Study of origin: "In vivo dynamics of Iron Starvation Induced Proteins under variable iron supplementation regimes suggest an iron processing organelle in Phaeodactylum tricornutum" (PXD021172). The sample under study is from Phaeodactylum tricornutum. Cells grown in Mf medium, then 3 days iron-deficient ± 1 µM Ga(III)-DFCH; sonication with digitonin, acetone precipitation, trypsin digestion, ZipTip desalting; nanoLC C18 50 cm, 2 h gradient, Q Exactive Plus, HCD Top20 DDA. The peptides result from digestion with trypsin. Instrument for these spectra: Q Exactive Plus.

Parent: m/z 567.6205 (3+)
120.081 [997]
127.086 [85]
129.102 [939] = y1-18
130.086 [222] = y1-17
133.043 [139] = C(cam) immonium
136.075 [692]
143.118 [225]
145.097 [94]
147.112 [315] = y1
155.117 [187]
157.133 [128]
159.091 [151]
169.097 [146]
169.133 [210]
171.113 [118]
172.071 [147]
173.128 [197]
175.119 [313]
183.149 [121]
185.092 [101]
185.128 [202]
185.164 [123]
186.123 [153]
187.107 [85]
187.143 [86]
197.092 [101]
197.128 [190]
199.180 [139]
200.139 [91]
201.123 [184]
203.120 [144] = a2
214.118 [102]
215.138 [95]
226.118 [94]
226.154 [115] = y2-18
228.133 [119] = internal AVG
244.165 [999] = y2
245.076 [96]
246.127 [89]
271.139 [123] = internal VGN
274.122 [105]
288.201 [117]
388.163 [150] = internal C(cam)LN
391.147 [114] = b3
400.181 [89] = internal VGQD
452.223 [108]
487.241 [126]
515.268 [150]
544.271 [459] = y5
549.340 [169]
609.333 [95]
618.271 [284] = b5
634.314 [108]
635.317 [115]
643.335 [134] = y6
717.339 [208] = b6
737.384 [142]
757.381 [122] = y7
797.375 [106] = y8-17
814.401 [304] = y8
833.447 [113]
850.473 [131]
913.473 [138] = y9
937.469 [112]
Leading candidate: VMC(cam)LNVAVGNVGQDPK (99%)
Mods: carbamidomethylation on C3
Molecular formula: C71H121N21O23S2
Calculated mass: 1699.8386 Da
Share of listed intensity explained: 42%
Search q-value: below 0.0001
Species: Phaeodactylum tricornutum